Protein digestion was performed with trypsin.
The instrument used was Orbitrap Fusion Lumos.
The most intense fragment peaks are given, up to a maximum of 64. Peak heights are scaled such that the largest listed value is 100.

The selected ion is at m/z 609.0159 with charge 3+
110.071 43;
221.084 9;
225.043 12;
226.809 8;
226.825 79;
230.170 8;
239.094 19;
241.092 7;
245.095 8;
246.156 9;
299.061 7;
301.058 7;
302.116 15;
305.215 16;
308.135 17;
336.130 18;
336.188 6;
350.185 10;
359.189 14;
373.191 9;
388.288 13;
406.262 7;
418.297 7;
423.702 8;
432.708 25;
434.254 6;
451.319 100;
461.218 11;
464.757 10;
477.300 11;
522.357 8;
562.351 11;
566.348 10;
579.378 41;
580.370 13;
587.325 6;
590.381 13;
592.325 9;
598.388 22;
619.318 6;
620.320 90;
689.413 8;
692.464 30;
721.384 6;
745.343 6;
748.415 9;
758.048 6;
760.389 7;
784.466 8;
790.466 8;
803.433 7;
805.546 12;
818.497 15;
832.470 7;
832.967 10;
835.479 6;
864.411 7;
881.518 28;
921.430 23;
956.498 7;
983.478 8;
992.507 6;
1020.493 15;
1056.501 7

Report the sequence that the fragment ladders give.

Precursor m/z = 609.0159, charge = 3+, neutral mass = 1824.026 Da.

y ladder (C-terminus first), start = water + proton (19.018):
y1 451.319: +432.301 = K(+304.21)
y2 579.378: +128.059 = Q
y3 692.464: +113.086 = L/I
y4 805.546: +113.082 = L/I
Step from the final y ion to the whole peptide (MH+): 1019.49 = an open gap

Here is the b series, read from the N-terminus and starting from a proton (1.007):
b1 434.254: +433.247 = E with the terminal +304.21
b? 620.320: +186.066 = a gap that may be W, or A + D, or E + G (this step gives no order)
b? 864.411: +244.091 = a gap that may be M(+15.99) + P (this step gives no order)
b? 921.430: +57.019 = G
b? 1020.493: +99.063 = V

Combined: [TMTpro]-E[gap 186.066][gap 244.091]GVLLQK[TMTpro]. These steps give only the mass of each gap. L stands for leucine or isoleucine, which have the same mass.

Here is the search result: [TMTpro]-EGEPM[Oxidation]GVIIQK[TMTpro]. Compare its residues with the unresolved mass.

186.066 = GE (calculated 186.064)
244.091 = PM[Oxidation] (calculated 244.088)
The peptide's calculated mass is 1824.031 Da.

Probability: 0.99
Peak annotations:
- internal-PM[Oxidation]G, 302.116
- cleaved tag, 305.215
- a1, 406.262
- b1, 434.254
- y1, 451.319
- y2-NH3, 562.351
- y2, 579.378
- a3, 592.325
- b3, 620.320
- y3, 692.464
- y4, 805.546
- b5, 864.411
- b6, 921.430
- b7-CH4SO, 956.498
- a7, 992.507
- b7, 1020.493